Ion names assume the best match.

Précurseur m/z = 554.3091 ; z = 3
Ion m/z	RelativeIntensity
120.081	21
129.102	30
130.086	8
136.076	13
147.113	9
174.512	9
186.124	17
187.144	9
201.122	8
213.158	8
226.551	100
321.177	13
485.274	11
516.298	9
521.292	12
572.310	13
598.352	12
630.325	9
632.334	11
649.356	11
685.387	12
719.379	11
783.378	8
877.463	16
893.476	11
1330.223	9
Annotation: 147.113 is y1 +K | 321.177 is y3 +SS | 521.292 is y5 +TV | 649.356 is y6 +Q | 877.463 is y8 +DI | 485.274 is b5 | 598.352 is b6 +L | 685.387 is b7 +S | 129.102 is y1-H2O | 130.086 is y1-NH3 | 632.334 is y6-NH3 | 120.081 is b3-H2O 2+
Top hit: AGKDILSVDIQTVSSK
Confidence: high, 99%
Other contenders: none in contention
Modified residues: none | Elemental formula: C71H125N19O26 | Calculated monoisotopic mass: 1659.9043 Da | Error: +0.7 ppm | Matched intensity: 41% | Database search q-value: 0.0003 | Order not shown by the fragments: A1-I5, D9-I10, T12-V13

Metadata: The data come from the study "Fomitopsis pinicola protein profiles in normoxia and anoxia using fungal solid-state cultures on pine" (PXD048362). Taxonomy: Fomitopsis pinicola. Digestion was done with trypsin. Mass spectrometer used: Orbitrap Exploris 480.